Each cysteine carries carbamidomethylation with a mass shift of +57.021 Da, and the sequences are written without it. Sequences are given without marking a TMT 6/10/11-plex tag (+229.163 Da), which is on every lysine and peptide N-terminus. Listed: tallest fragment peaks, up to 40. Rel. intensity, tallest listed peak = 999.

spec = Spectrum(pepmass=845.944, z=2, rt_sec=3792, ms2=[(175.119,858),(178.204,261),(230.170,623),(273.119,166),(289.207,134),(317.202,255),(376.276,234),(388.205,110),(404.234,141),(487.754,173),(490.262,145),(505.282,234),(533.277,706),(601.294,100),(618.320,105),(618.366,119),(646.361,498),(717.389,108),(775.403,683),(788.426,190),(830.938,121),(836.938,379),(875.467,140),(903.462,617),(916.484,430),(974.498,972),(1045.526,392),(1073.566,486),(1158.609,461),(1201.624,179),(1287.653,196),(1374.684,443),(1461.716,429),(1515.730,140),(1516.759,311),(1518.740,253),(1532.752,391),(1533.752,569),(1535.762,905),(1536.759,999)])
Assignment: SSEIEQAVQSLDR
Confidence: high
PTMs: only the fixed ones | Formula: C67[13C]4H120N19[15N]O27 | Calculated monoisotopic mass: 1689.8736 Da | Intensity explained: 69% | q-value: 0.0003 | Taxon: Mus musculus | Precursor neutral mass: 1689.873 Da
Fragment assignments: 175.119 is y1+; 490.262 is y4+; 618.320 is y5+; 717.389 is y6+; 788.426 is y7+; 916.484 is y8+; 1045.526 is y9+; 1158.609 is y10+; 1287.653 is y11+; 1374.684 is y12+; 317.202 is b1+; 404.234 is b2+; 533.277 is b3+; 646.361 is b4+; 775.403 is b5+; 903.462 is b6+; 974.498 is b7+; 1073.566 is b8+; 1201.624 is b9+; 1516.759 is b12+; 273.119 is y2-NH3+; 601.294 is y5-NH3+; 289.207 is a1+; 505.282 is a3+; 618.366 is a4+; 875.467 is a6+; 836.938 is precursor-H2O++; 230.170 is intact tag

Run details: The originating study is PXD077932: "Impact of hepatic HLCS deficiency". Species sampled: Mus musculus. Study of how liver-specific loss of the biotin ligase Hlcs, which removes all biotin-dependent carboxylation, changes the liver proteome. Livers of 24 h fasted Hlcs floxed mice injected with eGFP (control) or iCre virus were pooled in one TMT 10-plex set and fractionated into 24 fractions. Conditions of this sample: run type: fraction series; material: liver; genotype: Hlcs floxed; time: 24 h fasted; tmt mix: eGFP-injected control and iCre-injected Hlcs liver knockout; fraction: 18. Protease used: trypsin. The fragmentation method was HCD, and the measurements were made on Orbitrap Fusion Lumos.